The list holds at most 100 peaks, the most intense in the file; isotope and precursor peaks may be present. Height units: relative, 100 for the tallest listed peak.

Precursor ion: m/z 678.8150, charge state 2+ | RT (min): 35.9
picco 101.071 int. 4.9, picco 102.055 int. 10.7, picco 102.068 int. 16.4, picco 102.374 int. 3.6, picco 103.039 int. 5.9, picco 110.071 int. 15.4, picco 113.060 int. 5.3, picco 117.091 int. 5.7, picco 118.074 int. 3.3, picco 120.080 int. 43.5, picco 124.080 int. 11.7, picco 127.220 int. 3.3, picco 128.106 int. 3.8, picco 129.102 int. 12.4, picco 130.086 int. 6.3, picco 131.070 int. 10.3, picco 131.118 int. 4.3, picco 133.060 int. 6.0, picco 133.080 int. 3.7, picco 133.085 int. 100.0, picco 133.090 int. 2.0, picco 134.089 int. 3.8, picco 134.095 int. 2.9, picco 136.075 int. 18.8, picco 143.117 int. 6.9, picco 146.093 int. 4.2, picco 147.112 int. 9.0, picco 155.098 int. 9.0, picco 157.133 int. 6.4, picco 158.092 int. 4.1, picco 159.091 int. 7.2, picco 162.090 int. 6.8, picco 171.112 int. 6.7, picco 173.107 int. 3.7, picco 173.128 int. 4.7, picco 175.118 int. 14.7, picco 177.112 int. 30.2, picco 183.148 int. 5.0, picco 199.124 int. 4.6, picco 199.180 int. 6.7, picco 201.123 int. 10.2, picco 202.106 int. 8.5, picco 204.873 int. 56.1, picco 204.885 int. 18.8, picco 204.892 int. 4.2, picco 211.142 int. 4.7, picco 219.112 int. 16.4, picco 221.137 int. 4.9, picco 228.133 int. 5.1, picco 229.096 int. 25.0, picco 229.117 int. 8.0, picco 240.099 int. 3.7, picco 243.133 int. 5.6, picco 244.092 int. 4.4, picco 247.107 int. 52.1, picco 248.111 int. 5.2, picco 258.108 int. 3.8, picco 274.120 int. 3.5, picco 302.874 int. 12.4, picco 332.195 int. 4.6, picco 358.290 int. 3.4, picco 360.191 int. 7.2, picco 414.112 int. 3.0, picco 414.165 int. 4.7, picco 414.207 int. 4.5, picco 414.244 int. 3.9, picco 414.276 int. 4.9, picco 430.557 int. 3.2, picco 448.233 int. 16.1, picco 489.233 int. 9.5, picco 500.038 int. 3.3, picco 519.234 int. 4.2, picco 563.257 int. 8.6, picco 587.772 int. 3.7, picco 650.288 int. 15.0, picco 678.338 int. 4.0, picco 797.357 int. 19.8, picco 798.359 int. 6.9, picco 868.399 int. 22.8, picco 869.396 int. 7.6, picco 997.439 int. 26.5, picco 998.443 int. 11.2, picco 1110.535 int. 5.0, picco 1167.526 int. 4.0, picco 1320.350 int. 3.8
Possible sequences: {"(ac)-FGIEAFSDC(cam)LR": "high, 85%"}
Modified residues: acetylation on the N-terminus and carbamidomethylation on C9
Formula: C60H89N15O19S
Calculated monoisotopic mass: 1355.6180 Da
Explained intensity: 38%
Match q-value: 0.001
Protein match: D-beta-hydroxybutyrate dehydrogenase, mitochondrial (Bdh1, Q80XN0)
Position in protein: 213-223
Protein's organism: Mus musculus
Neutral mass: 1355.615 Da
Annotated peaks: immonium E at 102.055; immonium F at 120.080; y1-NH3 at 158.092; a1 at 162.090; y1 at 175.118; a2 at 219.112; b2-H2O at 229.096; b2 at 247.107; b2 M+1 at 248.111; a3 at 332.195; b3 at 360.191; y3 at 448.233; b4 at 489.233; y4 at 563.257; y5 at 650.288; y6 at 797.357; y6 M+1 at 798.359; y7 at 868.399; y7 M+1 at 869.396; y8 at 997.439; y8 M+1 at 998.443; y9 at 1110.535; y10 at 1167.526

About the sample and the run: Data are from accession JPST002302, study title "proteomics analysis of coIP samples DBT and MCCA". Sample from Mus musculus. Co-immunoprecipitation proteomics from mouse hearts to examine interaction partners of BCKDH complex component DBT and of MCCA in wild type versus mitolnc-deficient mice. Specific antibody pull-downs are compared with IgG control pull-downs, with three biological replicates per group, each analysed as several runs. Recorded for this sample: genotype: wild type; treatment: anti-MCCA antibody pull-down. The digestion used trypsin. Instrument: Q Exactive; fragmentation: HCD.